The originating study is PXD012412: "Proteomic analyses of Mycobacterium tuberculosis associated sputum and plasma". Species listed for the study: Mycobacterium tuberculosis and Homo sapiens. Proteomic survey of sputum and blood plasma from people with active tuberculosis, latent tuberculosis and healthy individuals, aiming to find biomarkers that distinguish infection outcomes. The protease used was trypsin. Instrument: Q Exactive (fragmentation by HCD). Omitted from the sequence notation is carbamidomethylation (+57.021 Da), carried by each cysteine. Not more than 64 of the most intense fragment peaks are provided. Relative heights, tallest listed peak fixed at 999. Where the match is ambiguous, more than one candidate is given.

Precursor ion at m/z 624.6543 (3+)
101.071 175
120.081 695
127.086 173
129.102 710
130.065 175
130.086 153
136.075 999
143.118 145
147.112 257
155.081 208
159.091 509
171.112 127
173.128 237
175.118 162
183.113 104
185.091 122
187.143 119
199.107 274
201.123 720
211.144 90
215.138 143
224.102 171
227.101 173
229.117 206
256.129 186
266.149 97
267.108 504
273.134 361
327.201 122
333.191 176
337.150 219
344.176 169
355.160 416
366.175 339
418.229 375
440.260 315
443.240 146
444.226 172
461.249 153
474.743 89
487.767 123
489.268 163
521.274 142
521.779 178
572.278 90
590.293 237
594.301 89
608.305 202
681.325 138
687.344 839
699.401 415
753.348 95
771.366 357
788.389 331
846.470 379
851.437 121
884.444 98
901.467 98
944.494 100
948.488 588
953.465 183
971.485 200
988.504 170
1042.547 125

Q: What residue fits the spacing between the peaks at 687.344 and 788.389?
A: A gap of 101.045 fits threonine (T), residue mass 101.048.

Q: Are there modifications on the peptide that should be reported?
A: The answer is no.

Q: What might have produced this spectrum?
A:
1) KYAASSYLSLTPEQWK: 0.99

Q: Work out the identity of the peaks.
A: 101.071 (imm Q), 129.102 (y1-H2O), 130.086 (y1-NH3), 136.075 (imm Y), 147.112 (y1), 159.091 (imm W), 333.191 (y2), 337.150 (PEQ-H2O internal), 344.176 (y5²⁺), 355.160 (PEQ internal), 443.240 (y3-H2O), 444.226 (y3-NH3), 461.249 (y3), 521.274 (b5), 572.278 (y4-H2O), 590.293 (y4), 608.305 (b6), 687.344 (y5), 753.348 (b7-H2O), 771.366 (b7), 788.389 (y6), 884.444 (b8), 901.467 (y7), 953.465 (b9-H2O), 971.485 (b9), 988.504 (y8)

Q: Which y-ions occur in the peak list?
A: y1, y2, y3, y4, y5, y6, y7 and y8.

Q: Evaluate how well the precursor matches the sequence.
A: Error -2.9 ppm vs. calculated m/z 624.6561.